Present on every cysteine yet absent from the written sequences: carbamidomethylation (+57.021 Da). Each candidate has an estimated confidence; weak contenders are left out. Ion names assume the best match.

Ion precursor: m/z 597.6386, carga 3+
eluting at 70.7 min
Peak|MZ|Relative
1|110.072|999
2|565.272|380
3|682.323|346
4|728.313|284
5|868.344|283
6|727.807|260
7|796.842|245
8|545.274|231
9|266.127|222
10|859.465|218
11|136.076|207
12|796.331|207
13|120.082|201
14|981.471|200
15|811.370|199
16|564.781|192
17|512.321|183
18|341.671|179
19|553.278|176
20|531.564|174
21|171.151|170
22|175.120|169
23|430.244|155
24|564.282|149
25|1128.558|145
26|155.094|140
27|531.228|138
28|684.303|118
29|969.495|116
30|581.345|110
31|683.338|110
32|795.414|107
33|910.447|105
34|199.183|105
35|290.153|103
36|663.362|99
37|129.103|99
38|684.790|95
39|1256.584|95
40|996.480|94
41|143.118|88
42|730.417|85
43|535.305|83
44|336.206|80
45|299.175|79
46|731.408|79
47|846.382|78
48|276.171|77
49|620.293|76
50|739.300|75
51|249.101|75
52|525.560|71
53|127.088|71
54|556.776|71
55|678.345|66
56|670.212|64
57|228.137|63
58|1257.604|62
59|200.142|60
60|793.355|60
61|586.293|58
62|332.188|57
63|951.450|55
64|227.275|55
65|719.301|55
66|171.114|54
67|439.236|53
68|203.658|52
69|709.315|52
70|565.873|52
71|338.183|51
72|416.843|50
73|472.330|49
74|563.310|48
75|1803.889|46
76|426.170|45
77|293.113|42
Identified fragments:
y1 +R 175.120
y4 +TPG 430.244
y5 +D 545.274
y6 +H 682.323
y6++ 341.671
y7 +L 795.414
y8 +D 910.447
y9 +A 981.471
y10 +F 1128.558
y10++ 564.781
y12++ +VQ 678.345
b2 +HQ 266.127
b5 +VAV 535.305
b6 +Q 663.362
b6++ 332.188
y11-NH3++ 620.293
b2-NH3 249.101
internal QVA 299.175
immonium H 110.072
immonium F 120.082
Matches:
* HQVAVQFADLHDTPGR	99%
Share of listed intensity explained: 37%
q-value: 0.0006
Protein match: Acetyl-CoA carboxylase 1 (ACACA, Q13085)
Residues: 2180-2195
Organism: Homo sapiens
Observed mass: 1789.894 Da

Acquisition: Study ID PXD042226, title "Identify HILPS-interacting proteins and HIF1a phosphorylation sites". Origin (species): Homo sapiens. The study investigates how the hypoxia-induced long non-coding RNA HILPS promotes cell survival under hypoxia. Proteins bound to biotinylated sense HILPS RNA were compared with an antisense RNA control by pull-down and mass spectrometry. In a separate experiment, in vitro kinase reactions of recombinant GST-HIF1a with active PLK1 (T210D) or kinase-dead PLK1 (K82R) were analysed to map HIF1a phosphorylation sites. Sample conditions: material: RNA pull-down eluate; treatment: bait: biotinylated antisense HILPS RNA (control). The digesting enzyme was trypsin. Instrument: Q Exactive (fragmentation by HCD).